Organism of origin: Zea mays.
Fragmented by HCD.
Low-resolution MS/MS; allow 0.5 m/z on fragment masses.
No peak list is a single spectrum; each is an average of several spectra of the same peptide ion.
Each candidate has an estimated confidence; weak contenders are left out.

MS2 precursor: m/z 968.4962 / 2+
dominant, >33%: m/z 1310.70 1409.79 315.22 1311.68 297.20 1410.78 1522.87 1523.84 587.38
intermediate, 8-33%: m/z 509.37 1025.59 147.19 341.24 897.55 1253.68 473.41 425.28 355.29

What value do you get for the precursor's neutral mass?
1934.978 Da, from (m/z − 1.00728) × 2.

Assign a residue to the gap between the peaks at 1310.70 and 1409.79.
Peak-to-peak difference 99.09; matches valine (V), residue mass 99.07.

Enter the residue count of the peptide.
The peptide is 17 residues long.

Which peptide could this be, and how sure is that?
SVGAVIVGLDQYFNYYK
Estimated confidence: 99%

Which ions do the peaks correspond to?
1310.70: y10+, 1409.79: y11+, 315.22: b4+, 1311.68: y10+ iso1, 297.20: b4-H2O+, 1410.78: y11+ iso1, 1522.87: y12+, 1523.84: y12+ iso1, 587.38: y4+, 509.37: b6-H2O+, 1025.59: y7+, 147.19: y1+, 897.55: y6+, 1253.68: y9+, 473.41: y3+